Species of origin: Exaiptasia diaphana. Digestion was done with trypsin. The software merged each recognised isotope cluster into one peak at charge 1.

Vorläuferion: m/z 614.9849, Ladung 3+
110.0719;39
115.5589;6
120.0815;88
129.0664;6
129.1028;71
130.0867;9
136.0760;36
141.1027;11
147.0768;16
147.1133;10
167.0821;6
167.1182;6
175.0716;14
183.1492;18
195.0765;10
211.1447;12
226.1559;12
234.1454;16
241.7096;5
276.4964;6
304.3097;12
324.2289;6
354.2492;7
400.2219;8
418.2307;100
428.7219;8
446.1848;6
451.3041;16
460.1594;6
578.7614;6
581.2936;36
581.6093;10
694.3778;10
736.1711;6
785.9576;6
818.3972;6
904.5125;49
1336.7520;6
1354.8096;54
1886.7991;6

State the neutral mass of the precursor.
In daltons, 1841.933, from (m/z − 1.00728) × 3.

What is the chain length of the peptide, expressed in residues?
It contains 16 residues.

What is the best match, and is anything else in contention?
SSFS[+79.9663]PPKKPLLYPSSK
Confidence: secure, 98%
Competing matches: none close

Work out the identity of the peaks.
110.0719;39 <none>
115.5589;6 <none>
120.0815;88 <immonium F>
129.0664;6 <none>
129.1028;71 <y1-H2O+>
130.0867;9 <y1-NH3+>
136.0760;36 <immonium Y>
141.1027;11 <none>
147.0768;16 <a2+>
147.1133;10 <y1+>
167.0821;6 <none>
167.1182;6 <none>
175.0716;14 <b2+>
183.1492;18 <int PL-CO>
195.0765;10 <none>
211.1447;12 <int PL>
226.1559;12 <int PK>
234.1454;16 <y2+>
241.7096;5 <none>
276.4964;6 <none>
304.3097;12 <none>
324.2289;6 <int PLL>
354.2492;7 <int PKK>
400.2219;8 <y4-H2O+>
418.2307;100 <y4+>
428.7219;8 <none>
446.1848;6 <none>
451.3041;16 <int PPKK>
460.1594;6 <none>
578.7614;6 <none>
581.2936;36 <y5+>
581.6093;10 <none>
694.3778;10 <y6+>
736.1711;6 <none>
785.9576;6 <y14-H3PO4++>
818.3972;6 <none>
904.5125;49 <y8+>
1336.7520;6 <none>
1354.8096;54 <y12+>
1886.7991;6 <none>

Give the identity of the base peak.
The signal at m/z 418.2307 corresponds to y4+, namely the last 4 residues (PSSK), charge 1+.

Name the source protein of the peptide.
PHD-type domain-containing protein (A0A913Y0S5), residues 1144 to 1159; the same sequence is also encoded elsewhere (other genes: 3).

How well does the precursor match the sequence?
Taking 614.9849 as the calculated m/z, the error equals 0.0 ppm.

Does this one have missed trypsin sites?
1 in total, after K7.